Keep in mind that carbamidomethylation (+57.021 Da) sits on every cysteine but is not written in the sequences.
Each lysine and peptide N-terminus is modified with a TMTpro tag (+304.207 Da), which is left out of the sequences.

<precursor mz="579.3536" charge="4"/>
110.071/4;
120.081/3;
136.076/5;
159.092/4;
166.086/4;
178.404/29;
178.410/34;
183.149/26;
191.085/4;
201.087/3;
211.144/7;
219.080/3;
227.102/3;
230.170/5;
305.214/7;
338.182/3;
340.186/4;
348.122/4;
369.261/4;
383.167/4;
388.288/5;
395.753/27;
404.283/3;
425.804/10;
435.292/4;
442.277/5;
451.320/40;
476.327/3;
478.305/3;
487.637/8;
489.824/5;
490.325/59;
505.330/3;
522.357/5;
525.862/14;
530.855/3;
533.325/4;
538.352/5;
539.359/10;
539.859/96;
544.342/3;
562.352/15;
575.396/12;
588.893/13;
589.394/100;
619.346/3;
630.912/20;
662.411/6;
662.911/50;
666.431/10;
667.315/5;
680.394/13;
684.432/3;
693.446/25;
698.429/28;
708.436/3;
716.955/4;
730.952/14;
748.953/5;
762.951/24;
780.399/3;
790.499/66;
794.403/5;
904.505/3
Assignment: KIEVVM[Oxidation]AEPLEK
Conf.: high
Competing matches: none
Theoretical neutral mass: 2313.3799 Da | Mass error: +2.3 ppm | Cleavages seen: 10 of 11 | From protein: Protein furry homolog-like (FRYL, O94915) | Taxon: Homo sapiens | Precursor neutral mass: 2313.385 Da
Assignments:
183.149: internal PL-CO
191.085: internal M[Oxidation]A-CO
201.087: internal AE
211.144: internal PL
219.080: internal M[Oxidation]A
227.102: internal EP
305.214: intact tag
340.186: internal EPL
348.122: internal M[Oxidation]AE
369.261: b1++
395.753: y4++
425.804: b2++
451.320: y1+
490.325: b3++
530.855: b4-H2O++
539.859: b4++
562.352: y2-H2O+
589.394: b5++
662.911: b6++
693.446: y3+
698.429: b7++
762.951: b8++
790.499: y4+

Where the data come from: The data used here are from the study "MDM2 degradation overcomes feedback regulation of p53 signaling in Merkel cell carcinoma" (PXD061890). Sample source (organism): Homo sapiens. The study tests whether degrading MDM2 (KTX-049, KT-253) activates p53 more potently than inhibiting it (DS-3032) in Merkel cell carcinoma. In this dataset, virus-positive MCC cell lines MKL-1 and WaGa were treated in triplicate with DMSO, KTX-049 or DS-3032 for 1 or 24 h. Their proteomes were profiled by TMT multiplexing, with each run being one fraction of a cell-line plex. The protein sample was treated with trypsin for digestion. Spectra from Orbitrap Fusion Lumos, fragmentation method HCD.